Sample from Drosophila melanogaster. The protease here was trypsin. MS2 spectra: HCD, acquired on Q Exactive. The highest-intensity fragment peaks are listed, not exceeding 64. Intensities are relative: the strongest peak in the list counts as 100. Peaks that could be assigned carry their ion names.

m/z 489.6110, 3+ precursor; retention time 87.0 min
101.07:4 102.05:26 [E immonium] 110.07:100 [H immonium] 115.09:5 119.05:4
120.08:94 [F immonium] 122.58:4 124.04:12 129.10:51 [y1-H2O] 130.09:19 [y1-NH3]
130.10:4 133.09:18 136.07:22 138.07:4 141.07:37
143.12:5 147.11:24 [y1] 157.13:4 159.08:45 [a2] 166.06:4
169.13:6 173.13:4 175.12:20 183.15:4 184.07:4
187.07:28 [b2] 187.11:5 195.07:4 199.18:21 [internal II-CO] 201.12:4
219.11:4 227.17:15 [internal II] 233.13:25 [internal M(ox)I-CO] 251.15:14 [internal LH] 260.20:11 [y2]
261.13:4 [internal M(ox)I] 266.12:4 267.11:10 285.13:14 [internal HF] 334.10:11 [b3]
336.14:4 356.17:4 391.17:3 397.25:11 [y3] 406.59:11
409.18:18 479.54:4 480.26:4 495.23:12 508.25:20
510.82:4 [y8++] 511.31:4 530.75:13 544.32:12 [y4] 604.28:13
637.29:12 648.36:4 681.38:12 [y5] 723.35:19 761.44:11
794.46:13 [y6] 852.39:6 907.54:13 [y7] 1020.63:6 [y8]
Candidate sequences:
1. GEM(ox)IILLHFHLK 99%
PTMs: oxidation on M3
Elemental formula: C69H111N17O16S
Theoretical neutral mass: 1465.8115 Da
Error: -0.3 ppm
Explained intensity: 62%
Bonds covered: 10 of 11
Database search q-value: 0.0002
Source protein: FACT complex subunit spt16 (dre4, Q8IRG6)
Organism: Drosophila melanogaster
Residues whose order the peaks leave open: G1-E2